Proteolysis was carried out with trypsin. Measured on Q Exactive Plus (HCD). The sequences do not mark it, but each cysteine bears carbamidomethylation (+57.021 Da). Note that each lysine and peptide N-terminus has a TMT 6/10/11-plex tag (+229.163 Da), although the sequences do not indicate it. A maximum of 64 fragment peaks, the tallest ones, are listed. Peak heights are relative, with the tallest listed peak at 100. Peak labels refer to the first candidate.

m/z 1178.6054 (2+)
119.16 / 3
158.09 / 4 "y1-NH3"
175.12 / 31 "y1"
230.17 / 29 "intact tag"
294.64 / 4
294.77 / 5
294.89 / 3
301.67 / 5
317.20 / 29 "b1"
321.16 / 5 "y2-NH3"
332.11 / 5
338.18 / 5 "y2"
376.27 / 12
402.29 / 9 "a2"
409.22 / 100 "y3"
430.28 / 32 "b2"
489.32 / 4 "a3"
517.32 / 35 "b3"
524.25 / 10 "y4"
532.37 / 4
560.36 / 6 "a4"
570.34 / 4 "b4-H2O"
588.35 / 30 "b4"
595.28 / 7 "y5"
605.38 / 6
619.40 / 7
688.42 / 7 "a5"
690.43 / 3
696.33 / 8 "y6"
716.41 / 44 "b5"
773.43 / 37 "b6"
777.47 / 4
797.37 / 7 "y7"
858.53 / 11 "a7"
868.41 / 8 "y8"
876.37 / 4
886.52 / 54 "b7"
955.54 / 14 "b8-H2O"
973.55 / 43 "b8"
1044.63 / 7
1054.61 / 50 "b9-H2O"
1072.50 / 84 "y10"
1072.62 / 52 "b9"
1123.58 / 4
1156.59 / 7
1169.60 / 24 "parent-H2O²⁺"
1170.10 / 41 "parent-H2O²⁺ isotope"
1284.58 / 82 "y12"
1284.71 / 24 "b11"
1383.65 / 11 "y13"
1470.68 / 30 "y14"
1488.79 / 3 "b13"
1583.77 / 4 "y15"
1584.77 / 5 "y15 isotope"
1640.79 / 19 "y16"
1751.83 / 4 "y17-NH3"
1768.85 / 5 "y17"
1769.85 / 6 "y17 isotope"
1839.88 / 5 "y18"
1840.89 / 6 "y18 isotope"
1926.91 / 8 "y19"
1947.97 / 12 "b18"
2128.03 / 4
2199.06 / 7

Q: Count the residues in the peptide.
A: Residue count: 21.

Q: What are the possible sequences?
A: SLSAQGISVPDGFATTADAYR
Reliability: near certain, 99%

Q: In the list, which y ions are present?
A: y1, y2, y3, y4, y5, y6, y7, y8, y10, y12, y13, y14, y15, y16, y17, y18 and y19.

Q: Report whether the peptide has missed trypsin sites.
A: There are none.